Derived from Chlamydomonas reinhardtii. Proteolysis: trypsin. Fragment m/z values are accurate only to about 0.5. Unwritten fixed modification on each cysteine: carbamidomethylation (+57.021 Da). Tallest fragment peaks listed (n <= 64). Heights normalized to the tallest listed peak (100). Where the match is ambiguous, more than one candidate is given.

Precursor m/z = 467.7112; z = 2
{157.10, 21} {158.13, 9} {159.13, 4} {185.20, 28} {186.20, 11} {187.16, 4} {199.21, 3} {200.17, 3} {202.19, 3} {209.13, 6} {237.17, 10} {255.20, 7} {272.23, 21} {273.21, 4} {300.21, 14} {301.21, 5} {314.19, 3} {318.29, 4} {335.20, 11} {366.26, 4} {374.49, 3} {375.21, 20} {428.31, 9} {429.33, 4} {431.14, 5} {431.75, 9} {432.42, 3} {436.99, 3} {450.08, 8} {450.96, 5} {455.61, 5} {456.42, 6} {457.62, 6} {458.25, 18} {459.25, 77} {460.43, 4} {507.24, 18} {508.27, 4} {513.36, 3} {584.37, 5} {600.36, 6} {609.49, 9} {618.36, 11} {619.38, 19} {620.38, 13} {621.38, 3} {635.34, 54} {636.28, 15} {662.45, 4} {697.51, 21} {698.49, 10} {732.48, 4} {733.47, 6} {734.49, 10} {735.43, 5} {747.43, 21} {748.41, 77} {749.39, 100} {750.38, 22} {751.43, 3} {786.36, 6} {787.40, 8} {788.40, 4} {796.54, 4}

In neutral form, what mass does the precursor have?
It comes to 933.408 Da, via (m/z − 1.00728) × 2.

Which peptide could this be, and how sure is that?
1) WLQGDCR (confidence 0.98)

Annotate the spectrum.
748.41 = y(6) | 635.34 = y(5) | 272.23 = a(2) | 157.10 = y(1)-H2O | 507.24 = y(4) | 636.28 = y(5) M+1 | 300.21 = b(2) | 335.20 = y(2) | 428.31 = b(3) | 600.36 = b(5) | 508.27 = y(4) M+1